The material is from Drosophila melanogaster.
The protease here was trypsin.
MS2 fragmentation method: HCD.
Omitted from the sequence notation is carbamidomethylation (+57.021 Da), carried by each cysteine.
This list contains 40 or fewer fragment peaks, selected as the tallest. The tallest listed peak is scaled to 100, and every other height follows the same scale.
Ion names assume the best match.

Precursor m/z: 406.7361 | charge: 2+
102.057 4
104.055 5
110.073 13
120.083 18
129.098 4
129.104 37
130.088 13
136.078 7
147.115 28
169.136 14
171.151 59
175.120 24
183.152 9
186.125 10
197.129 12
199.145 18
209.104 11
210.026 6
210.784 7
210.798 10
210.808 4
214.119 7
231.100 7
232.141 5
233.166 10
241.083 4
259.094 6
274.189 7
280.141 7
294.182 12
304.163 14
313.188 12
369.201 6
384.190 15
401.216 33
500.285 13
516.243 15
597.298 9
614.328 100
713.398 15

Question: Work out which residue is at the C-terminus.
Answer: Arginine (R)

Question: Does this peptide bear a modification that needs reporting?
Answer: No, there is none to report.

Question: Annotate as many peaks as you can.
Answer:
mz,ion
175.120,y1 +R
304.163,y2 +E
401.216,y3 +P
500.285,y4 +V
614.328,y5 +N
713.398,y6 +V
199.145,b2 +VV
313.188,b3 +N
384.190,y3-NH3
597.298,y5-NH3
171.151,a2
169.136,internal-VP-CO
186.125,internal-VN-CO
197.129,internal-VP
214.119,internal-VN
102.057,E immonium

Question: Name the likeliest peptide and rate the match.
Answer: VVNVPER
Posterior probability: 0.99

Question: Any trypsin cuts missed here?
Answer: Missed cleavages: none.

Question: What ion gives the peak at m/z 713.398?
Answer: The ion y6 accounts for m/z 713.398: the last 6 residues (VNVPER), charge 1+.

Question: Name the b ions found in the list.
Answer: b2 and b3.

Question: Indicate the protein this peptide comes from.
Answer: Caseinolytic protease chaperone subunit, isoform C (ClpX, A0A0B4LID7), residues 433 to 439.